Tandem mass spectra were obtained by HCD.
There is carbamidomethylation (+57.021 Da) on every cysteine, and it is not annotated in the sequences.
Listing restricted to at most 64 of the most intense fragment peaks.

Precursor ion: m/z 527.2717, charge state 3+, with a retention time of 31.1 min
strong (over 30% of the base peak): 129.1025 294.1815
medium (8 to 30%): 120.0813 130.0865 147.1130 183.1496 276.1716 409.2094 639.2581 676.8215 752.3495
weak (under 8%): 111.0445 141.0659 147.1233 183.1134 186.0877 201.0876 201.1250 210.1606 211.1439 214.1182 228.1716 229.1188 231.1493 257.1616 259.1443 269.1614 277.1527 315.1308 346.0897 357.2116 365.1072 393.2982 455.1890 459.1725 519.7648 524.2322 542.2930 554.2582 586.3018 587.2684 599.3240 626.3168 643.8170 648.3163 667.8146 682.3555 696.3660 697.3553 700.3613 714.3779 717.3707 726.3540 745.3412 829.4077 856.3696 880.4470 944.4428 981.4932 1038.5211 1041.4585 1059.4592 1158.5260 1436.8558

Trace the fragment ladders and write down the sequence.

At charge 3+, a precursor m/z of 527.2717 gives a neutral mass of 1578.793 Da.

The y ladder begins at 19.018 (water plus a proton) and is read from the C-terminus:
y1 147.1130: +128.0952 = K
y2 294.1815: +147.0685 = F
y3 409.2094: +115.0279 = D
y4 524.2322: +115.0228 = D
y5 639.2581: +115.0259 = D
y6 752.3495: +113.0914 = L/I
y7 880.4470: +128.0975 = K
y8 981.4932: +101.0462 = T
y9 1038.5211: +57.0279 = G
Going from the last y ion to the whole peptide (MH+): 541.28 = a stretch of undetermined residues

b series, N-terminal residue first, counted from a proton (1.007):
b2 228.1716: +227.1643 = a gap that could be K + V
b? 542.2930: +314.1214 = a gap that could be Q + W
b? 599.3240: +57.0310 = G
b? 700.3613: +101.0373 = T

The steps fix [gap 227.1643][gap 314.1214]GTKLDDDFK, where a mass stands for residues that they leave open. L is written for L/I.

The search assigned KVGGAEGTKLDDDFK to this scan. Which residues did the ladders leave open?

The gap of 227.1643 is KV, calculated 227.163.
The gap of 314.1214 is GGAE, calculated 314.123.
The peptide's calculated mass is 1578.789 Da.

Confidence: 0.99
Identified fragments: immonium F 120.0813, y1-H2O 129.1025, y1-NH3 130.0865, y1 147.1130, int. GGA 186.0877, int. AE 201.0876, int. LD-CO 201.1250, b2-H2O 210.1606, b2-NH3 211.1439, int. VGG 214.1182, b2 228.1716, int. LD 229.1188, y2-H2O 276.1716, y2-NH3 277.1527, y2 294.1815, int. GGAE 315.1308, int. DDD 346.0897, int. KLD 357.2116, y3 409.2094, int. LDDD 459.1725, y9^2 519.7648, y4 524.2322, b6 542.2930, b12^2 586.3018, b7 599.3240, y5 639.2581, b13^2 643.8170, y12^2 648.3163, y13-H2O^2 667.8146, y13^2 676.8215, b8-H2O 682.3555, b8 700.3613, y14^2 726.3540, y6 752.3495, y7 880.4470, y8 981.4932, y9 1038.5211